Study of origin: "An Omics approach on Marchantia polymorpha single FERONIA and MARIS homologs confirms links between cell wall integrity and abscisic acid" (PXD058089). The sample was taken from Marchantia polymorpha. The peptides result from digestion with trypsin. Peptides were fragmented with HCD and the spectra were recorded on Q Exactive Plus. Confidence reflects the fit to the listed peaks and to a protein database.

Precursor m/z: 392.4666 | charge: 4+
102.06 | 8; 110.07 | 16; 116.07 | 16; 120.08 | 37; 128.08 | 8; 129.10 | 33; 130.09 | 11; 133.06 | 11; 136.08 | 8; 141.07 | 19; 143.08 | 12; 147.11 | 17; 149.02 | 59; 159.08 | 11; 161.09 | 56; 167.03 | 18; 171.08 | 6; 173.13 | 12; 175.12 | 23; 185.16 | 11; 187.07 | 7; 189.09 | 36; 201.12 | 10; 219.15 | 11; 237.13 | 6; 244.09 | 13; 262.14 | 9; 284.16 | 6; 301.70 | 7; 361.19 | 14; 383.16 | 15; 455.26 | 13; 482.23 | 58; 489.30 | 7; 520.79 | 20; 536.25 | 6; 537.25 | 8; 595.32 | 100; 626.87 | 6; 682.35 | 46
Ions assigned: E immonium 102.06; H immonium 110.07; y_1-H2O 129.10; y_1-NH3 130.09; y_1 147.11; a_2 159.08; b_2 187.07; y_2 262.14; y_5(2+) 301.70; y_4 489.30; y_9(2+) 520.79; b_11-NH3(2+) 595.32; y_11(2+) 626.87
Match: ADQLVHATEIKVDK (confidence 99%)
Elemental formula: C68H115N19O23 | Precursor mass error: -2.6 ppm | Neutral mass: 1565.837 Da